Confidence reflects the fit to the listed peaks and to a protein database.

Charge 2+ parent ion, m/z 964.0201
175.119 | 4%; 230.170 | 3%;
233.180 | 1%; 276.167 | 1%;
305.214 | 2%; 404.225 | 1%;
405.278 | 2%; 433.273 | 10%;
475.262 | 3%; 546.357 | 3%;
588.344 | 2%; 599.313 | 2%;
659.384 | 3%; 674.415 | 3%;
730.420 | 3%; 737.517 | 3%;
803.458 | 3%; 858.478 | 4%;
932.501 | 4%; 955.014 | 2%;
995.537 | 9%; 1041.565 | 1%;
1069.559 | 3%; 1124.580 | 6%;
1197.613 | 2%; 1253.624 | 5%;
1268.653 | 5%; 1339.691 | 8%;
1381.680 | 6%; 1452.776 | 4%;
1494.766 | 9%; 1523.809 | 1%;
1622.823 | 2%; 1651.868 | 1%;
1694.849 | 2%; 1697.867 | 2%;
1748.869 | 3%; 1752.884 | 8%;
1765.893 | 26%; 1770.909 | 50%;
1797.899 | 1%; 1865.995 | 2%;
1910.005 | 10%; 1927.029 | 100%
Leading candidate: [+304.2071]-QLQEEHQAALAQTR (high)
Modified residues: a TMTpro tag on the N-terminus; Formula: C75[13C]7H136N24[15N]2O27; Monoisotopic mass: 1926.0244 Da; Precursor mass error: +0.7 ppm; Intensity explained: 65%; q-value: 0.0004; Protein match: Plectin isoform X1 (LOC103048428, A0A9F3QTW4); Residues: 2600-2613; Protein's organism: Python bivittatus; Precursor neutral mass: 1926.026 Da
Explained peaks:
175.119 | 4% y1; 230.170 | 3% ?;
233.180 | 1% ?; 276.167 | 1% y2;
305.214 | 2% cleaved tag; 404.225 | 1% y3;
405.278 | 2% a1; 433.273 | 10% b1;
475.262 | 3% y4; 546.357 | 3% b2;
588.344 | 2% y5; 599.313 | 2% b7++;
659.384 | 3% y6; 674.415 | 3% b3;
730.420 | 3% y7; 737.517 | 3% ?;
803.458 | 3% b4; 858.478 | 4% y8;
932.501 | 4% b5; 955.014 | 2% prec-H2O++;
995.537 | 9% y9; 1041.565 | 1% a6;
1069.559 | 3% b6; 1124.580 | 6% y10;
1197.613 | 2% b7; 1253.624 | 5% y11;
1268.653 | 5% b8; 1339.691 | 8% b9;
1381.680 | 6% y12; 1452.776 | 4% b10;
1494.766 | 9% y13; 1523.809 | 1% b11;
1622.823 | 2% ?; 1651.868 | 1% b12;
1694.849 | 2% ?; 1697.867 | 2% ?;
1748.869 | 3% ?; 1752.884 | 8% ?;
1765.893 | 26% ?; 1770.909 | 50% ?;
1797.899 | 1% ?; 1865.995 | 2% ?;
1910.005 | 10% ?; 1927.029 | 100% prec

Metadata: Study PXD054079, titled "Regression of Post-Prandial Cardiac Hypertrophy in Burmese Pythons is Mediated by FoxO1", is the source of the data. Sample source (organism): Python bivittatus. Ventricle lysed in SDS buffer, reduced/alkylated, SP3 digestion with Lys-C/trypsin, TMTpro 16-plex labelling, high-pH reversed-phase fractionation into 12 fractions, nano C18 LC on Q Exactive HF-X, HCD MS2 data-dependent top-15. Digest: trypsin. Instrument for these spectra: Q Exactive HF-X. Fragment peaks have been charge-reduced to 1+ wherever their charge could be determined.